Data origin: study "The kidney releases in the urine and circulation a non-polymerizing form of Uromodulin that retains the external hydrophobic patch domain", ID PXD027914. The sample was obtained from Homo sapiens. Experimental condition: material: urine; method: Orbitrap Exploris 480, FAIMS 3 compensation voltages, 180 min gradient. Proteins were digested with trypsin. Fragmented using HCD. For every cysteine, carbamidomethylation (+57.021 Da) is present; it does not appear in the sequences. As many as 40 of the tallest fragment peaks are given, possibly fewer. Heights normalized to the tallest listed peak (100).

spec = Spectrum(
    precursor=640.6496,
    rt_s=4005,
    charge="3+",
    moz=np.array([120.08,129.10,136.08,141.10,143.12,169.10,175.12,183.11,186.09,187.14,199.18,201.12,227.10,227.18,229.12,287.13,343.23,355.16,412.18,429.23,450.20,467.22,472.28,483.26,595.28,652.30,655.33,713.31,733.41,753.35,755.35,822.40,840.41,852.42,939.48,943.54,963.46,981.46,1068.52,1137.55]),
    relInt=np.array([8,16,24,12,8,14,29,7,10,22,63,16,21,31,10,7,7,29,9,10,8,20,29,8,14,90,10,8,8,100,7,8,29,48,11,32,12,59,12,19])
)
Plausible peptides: {"LLSDPEQGVEVTGQYER": 0.99}
Modified residues: none; Precursor error: -0.1 ppm; Share of listed intensity explained: 80%; Bond coverage: 12 of 16; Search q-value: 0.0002; Order not fixed by the main ion series: S3-D4, P5-E6, Y15-E16
Fragment assignments:
136.08,immonium Y
175.12,y1
183.11,internal LS-18
186.09,internal QG
199.18,a2
201.12,internal LS
227.10,internal PE
227.18,b2
229.12,internal VE
287.13,y2-17
355.16,internal PEQ
412.18,internal PEQG
429.23,b4
450.20,y3-17
467.22,y3
595.28,y4
652.30,y5
655.33,b6
753.35,y6
822.40,b8-18
840.41,b8
852.42,y7
939.48,b9
963.46,y8-18
981.46,y8
1068.52,b10
1137.55,y10